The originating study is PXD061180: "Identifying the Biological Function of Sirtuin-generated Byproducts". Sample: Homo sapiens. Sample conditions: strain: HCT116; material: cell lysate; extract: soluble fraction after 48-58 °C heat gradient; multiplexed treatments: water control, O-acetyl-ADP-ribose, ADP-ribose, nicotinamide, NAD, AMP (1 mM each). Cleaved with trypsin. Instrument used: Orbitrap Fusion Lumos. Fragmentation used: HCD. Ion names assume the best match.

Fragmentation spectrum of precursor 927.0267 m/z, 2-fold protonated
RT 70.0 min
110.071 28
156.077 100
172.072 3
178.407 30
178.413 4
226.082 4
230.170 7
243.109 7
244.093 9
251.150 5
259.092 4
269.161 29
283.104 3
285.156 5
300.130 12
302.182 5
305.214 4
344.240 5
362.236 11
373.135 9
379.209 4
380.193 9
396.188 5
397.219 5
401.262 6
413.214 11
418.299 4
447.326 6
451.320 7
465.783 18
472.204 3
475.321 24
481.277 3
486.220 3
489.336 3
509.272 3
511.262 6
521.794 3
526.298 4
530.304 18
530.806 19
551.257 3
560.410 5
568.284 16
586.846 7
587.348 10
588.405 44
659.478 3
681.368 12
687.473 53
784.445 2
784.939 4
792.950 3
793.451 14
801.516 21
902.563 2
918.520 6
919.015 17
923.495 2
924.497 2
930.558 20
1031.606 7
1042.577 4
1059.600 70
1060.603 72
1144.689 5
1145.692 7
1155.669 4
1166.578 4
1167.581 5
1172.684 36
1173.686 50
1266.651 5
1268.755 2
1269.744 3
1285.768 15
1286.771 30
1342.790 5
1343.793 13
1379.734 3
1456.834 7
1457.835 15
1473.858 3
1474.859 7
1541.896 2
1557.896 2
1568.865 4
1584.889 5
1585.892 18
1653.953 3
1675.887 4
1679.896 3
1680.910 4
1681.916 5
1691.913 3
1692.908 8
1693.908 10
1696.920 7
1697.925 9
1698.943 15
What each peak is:
110.071 → Imm-H
156.077 → y1
172.072 → int. GN
226.082 → int. NE-H2O
243.109 → int. NQ
244.093 → int. NE
251.150 → y2-H2O
259.092 → int. EE
269.161 → y2
285.156 → int. LGN
300.130 → int. GNQ
305.214 → whole tag
362.236 → b1
373.135 → int. NEE
379.209 → y3-H2O
380.193 → y3-NH3
397.219 → y3
413.214 → int. LGNQ
447.326 → a2
472.204 → int. VNEE
475.321 → b2
486.220 → int. NEEI
511.262 → y4
551.257 → y5-NH3
560.410 → a3
568.284 → y5
588.405 → b3
659.478 → a4
681.368 → y6
687.473 → b4
801.516 → b5
902.563 → a6
918.520 → precursor-NH3(2+)
923.495 → y8
924.497 → y8 iso1
930.558 → b6
1031.606 → a7
1042.577 → b7-NH3
1059.600 → b7
1060.603 → b7 iso1
1144.689 → a8
1145.692 → a8 iso1
1166.578 → y10
1167.581 → y10 iso1
1172.684 → b8
1173.686 → b8 iso1
1285.768 → b9
1342.790 → b10
1456.834 → b11
1584.889 → b12
Matches:
1. [+304.2071]-GLLVNEEILGNQIH (confidence 99%)
PTMs: a TMTpro tag on the N-terminus | Chemical formula: C76[13C]7H138N20[15N]2O25 | Calculated mass: 1852.0379 Da | Source protein: Translation initiation factor eIF2B subunit epsilon (EIF2B5, Q13144) | Position in protein: 275-288 | Organism: Homo sapiens | Measured neutral mass: 1852.039 Da | Termini: one end was not made by the enzyme